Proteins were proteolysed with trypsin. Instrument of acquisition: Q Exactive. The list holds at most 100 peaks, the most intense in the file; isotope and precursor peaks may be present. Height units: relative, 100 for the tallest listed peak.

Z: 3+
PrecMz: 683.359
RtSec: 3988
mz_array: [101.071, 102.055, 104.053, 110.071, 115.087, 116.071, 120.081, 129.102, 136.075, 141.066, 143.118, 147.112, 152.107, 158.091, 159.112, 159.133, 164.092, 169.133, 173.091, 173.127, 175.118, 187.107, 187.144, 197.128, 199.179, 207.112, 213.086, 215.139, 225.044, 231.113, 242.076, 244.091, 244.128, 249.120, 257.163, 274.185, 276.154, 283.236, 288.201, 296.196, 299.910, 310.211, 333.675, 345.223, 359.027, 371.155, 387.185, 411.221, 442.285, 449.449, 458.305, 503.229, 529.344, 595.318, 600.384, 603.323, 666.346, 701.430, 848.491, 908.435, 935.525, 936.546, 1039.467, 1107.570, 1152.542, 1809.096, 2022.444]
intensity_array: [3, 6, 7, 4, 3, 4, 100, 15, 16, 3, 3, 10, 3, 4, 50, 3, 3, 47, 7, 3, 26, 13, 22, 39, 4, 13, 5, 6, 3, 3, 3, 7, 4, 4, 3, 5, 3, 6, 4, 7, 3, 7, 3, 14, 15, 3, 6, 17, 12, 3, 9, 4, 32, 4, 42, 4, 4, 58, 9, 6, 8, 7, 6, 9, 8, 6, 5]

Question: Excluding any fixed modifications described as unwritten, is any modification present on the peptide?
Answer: No reportable modification.

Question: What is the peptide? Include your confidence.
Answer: SVPVVDTTAAGDSFTAALAVR
Confidence in the match: 99%
Other possibilities: none in contention

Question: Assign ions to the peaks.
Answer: 120.081 immonium F | 701.430 y7 | 159.112 a2 | 169.133 internal-VP-28 | 600.384 y6 | 197.128 internal-VP | 529.344 y5 | 175.118 y1 | 411.221 internal-PVVD | 345.223 y3 | 187.107 b2 | 458.305 y4 | 1107.570 y11 | 848.491 y8 | 935.525 y9 | 173.091 internal-TA | 296.196 internal-VPV | 244.091 internal-AGD | 274.185 y2 | 244.128 internal-TAA | 249.120 internal-FT | 158.091 y1-17 | 231.113 internal-FT-18 | 257.163 y2-17

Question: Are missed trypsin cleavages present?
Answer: None.